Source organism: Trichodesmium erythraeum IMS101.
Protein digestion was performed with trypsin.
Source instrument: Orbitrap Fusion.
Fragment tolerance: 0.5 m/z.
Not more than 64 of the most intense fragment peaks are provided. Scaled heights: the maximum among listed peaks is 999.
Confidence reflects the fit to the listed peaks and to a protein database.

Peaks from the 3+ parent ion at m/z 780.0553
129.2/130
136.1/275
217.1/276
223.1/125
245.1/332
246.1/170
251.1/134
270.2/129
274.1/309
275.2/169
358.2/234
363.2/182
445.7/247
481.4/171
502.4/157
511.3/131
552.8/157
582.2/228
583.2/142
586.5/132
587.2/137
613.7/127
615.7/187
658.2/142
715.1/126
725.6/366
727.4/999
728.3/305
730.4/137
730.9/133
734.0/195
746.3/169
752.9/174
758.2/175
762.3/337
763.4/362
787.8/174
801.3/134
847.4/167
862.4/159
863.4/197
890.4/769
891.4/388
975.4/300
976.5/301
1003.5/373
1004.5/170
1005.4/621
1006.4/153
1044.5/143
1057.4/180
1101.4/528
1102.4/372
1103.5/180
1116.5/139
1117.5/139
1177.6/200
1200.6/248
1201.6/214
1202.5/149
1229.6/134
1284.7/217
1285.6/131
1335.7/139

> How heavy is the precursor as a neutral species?
M = (m/z − 1.00728) × 3 = 2337.144 Da.

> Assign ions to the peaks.
b7: 727.4
b8: 890.4
y9: 1005.4
b8+i: 891.4
b9: 1003.5
b7+i: 728.3
b18^2: 975.4
immonium Y: 136.1
b8^2: 445.7
b9+i: 1004.5
y6: 746.3
y7: 847.4
a8: 862.4
b9^2: 502.4
b10^2: 552.8
y9+i: 1006.4
y12: 1335.7
b5: 511.3

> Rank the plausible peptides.
  GRPTVTDYITTQGTTNENEIK - 0.99